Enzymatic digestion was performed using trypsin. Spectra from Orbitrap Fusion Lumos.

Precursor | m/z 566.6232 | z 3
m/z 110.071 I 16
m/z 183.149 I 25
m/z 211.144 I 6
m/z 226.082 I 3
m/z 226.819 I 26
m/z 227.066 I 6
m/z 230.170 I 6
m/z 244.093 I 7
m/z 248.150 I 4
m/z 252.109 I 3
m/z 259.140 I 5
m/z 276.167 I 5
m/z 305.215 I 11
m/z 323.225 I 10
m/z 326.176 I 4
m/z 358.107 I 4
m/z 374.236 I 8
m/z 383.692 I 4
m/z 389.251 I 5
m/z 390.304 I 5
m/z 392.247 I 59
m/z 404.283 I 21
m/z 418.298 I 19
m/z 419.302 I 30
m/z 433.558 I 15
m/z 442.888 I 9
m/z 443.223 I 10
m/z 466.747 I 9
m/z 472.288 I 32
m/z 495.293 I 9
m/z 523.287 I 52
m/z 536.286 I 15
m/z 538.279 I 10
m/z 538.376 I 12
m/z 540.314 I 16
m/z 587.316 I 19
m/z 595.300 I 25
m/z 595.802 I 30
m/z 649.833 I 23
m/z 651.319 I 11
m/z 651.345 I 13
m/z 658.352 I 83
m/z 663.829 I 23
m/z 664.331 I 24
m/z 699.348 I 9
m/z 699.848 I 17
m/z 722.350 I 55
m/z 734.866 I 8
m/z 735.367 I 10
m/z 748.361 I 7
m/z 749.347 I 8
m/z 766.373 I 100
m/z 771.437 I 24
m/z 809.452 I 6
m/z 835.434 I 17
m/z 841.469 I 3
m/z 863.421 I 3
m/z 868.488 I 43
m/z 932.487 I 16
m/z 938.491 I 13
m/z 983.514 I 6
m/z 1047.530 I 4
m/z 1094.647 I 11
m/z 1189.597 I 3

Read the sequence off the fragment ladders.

The precursor, m/z 566.6232 with charge state 3+, has neutral mass 1696.848 Da.

y ions, from the C-terminus, starting at water plus a proton (19.018):
y2 276.167: +257.149 = tentatively R + T, order unknown
y3 389.251: +113.084 = L/I
y4 536.286: +147.035 = M(+15.99)
y5 651.319: +115.033 = D
y6 722.350: +71.031 = A
y7 835.434: +113.084 = L/I
y8 932.487: +97.053 = P
End of the y ladder to MH+: 765.37 = an unread stretch

From the N-terminus, the b series, with one proton (1.007) as its origin:
b1 392.247: +391.240 = S with the terminal +304.21
b2 523.287: +131.040 = M
b3 651.345: +128.058 = Q
b4 766.373: +115.028 = D
b5 863.421: +97.048 = P

What the steps support is [TMTpro]-SMQDPLADM[Oxidation]L<gap 257.149>; they leave the rest open. Each L may be isoleucine.

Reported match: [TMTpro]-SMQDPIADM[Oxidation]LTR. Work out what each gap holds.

TR accounts for the 257.149 gap (calc. 257.149).
The peptide's calculated mass is 1696.845 Da.

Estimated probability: 99%
Marked peaks: 259.140 = y(2)-NH3, 276.167 = y(2), 305.215 = tag ion, 389.251 = y(3), 392.247 = b(1), 466.747 = y(8)++, 472.288 = y(4)-CH4SO, 495.293 = a(2), 523.287 = b(2), 536.286 = y(4), 587.316 = y(5)-CH4SO, 651.319 = y(5), 651.345 = b(3), 658.352 = y(6)-CH4SO, 722.350 = y(6), 748.361 = b(4)-H2O, 749.347 = b(4)-NH3, 766.373 = b(4), 771.437 = y(7)-CH4SO, 835.434 = y(7), 863.421 = b(5), 868.488 = y(8)-CH4SO, 932.487 = y(8), 983.514 = y(9)-CH4SO